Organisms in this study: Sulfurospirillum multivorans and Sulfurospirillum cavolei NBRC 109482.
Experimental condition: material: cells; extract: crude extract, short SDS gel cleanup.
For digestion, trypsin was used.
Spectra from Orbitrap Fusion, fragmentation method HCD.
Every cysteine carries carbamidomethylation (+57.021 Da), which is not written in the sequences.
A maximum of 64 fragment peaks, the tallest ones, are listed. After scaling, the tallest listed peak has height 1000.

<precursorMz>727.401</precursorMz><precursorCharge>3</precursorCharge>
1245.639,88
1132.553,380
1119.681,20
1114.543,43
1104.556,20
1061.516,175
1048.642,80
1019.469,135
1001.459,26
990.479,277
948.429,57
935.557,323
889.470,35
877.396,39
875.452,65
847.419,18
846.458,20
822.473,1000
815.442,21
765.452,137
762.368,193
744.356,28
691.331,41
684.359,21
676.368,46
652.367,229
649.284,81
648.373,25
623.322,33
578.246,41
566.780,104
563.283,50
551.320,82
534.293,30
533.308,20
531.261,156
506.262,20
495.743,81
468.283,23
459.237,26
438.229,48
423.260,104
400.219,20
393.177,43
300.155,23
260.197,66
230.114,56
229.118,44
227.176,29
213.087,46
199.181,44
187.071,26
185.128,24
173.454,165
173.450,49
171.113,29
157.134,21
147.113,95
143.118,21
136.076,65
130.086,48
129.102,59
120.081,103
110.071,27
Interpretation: IPSTYEAIDAALLGITQYLK (0.98)
Chemical formula: C101H162N22O31; Explained intensity: 76%; Bond coverage: 14 of 19; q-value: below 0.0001; Source protein: Response regulator receiver domain protein (SMUL_2706, A0AA86E3M0); Stretches of unproven order: I1-E6
Ions assigned: {"y1 +K": 147.113, "y2 +L": 260.197, "y3 +Y": 423.260, "y4 +Q": 551.320, "y5 +T": 652.367, "y6 +I": 765.452, "y7 +G": 822.473, "y8 +L": 935.557, "y8^2": 468.283, "y9 +L": 1048.642, "y10 +A": 1119.681, "b6": 691.331, "b7 +A": 762.368, "b8 +I": 875.452, "b9 +D": 990.479, "b10 +A": 1061.516, "b11 +A": 1132.553, "b12 +L": 1245.639, "y1-18": 129.102, "y1-17": 130.086, "y4-18": 533.308, "y4-17": 534.293, "b7-18": 744.356, "b11-18": 1114.543, "a11": 1104.556, "int. LG-28": 143.118, "int. AI-28": 157.134, "int. LG": 171.113, "int. AI": 185.128, "int. DA": 187.071, "int. LL-28": 199.181, "int. LL": 227.176, "int. ID": 229.118, "int. TQ": 230.114, "int. AID": 300.155, "int. TQY": 393.177, "int. GITQ": 400.219, "int. ITQY": 506.262, "int. PSTYE": 578.246, "int. PSTYEA": 649.284, "imm(Y)": 136.076}